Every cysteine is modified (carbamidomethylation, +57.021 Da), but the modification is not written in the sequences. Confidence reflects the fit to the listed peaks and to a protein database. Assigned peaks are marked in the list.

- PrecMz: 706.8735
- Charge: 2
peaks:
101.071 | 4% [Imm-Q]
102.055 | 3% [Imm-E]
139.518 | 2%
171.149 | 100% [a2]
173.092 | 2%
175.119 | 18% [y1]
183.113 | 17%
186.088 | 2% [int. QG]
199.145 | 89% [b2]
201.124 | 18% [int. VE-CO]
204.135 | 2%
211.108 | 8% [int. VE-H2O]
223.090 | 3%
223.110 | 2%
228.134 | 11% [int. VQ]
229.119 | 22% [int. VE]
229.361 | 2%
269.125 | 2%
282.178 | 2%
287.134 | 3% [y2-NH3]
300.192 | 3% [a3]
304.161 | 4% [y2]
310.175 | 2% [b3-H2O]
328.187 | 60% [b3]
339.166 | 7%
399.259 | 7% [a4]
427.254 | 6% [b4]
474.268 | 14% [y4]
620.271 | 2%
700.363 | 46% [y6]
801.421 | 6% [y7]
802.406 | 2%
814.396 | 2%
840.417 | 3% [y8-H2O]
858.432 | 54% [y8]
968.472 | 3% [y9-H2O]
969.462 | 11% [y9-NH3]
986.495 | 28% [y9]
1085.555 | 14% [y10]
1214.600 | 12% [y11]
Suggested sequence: VVEVQGTPEGIER, secure, 99%
Mass error: +1.2 ppm
Share of listed intensity explained: 92%
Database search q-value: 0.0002
From protein: K Homology domain-containing protein (SMACR_00067, A0A8S8ZHL5)
Residues: 183-195
Order taken from the database: P8-E9, G10-I11

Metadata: Sample organism: Sordaria macrospora. Digestion protease: trypsin. Acquisition was done on Q Exactive HF. The peak lists were processed by MaxQuant, which moves fragments of known charge to their 1+ m/z.